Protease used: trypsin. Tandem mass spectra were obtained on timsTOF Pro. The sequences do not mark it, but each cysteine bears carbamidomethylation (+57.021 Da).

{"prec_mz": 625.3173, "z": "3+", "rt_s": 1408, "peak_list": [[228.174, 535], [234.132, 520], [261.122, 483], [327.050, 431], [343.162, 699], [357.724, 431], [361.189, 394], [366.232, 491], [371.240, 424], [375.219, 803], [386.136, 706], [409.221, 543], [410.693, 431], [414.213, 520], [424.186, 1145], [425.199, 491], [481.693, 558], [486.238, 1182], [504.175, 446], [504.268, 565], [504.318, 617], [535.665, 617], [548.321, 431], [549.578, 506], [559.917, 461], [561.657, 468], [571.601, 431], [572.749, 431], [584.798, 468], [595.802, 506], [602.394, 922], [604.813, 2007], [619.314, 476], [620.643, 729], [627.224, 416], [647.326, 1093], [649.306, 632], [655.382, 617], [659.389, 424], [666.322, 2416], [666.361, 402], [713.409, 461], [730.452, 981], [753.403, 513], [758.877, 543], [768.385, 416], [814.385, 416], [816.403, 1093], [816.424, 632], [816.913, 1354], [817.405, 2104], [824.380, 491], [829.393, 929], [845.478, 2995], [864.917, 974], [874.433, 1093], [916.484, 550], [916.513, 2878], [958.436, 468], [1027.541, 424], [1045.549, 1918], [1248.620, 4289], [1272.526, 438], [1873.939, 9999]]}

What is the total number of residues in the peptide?
Number of residues: 15.

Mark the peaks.
375.22 y3 +IDK
602.39 y5 +VK
730.45 y6 +Q
845.48 y7 +D
916.51 y8 +A
1045.55 y9 +E
604.81 y10++ +Y
816.40 y13++ +PYY
666.32 b5
829.39 b6 +Y
958.44 b7 +E
572.75 b9++ +AD
713.41 y6-NH3
1027.54 y9-H2O
595.80 y10-H2O++
758.88 y12-H2O++
864.92 y14-NH3++
486.24 b4-NH3
649.31 b5-NH3
619.31 prec-H2O+++
1873.94 prec
343.16 internal DQV
424.19 internal PYY

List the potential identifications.
#1 KNPYYYEADQVKIDK (near certain)

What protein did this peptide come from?
Oligopeptide ABC transporter, periplasmic oligopeptide-binding protein (BruAb2_0684, Q577U3), residues 215 to 229.

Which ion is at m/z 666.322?
The peak at m/z 666.322 is b5: the first 5 residues (KNPYY), charge 1+.

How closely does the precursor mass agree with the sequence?
Calc. m/z 625.3159, error +2.3 ppm.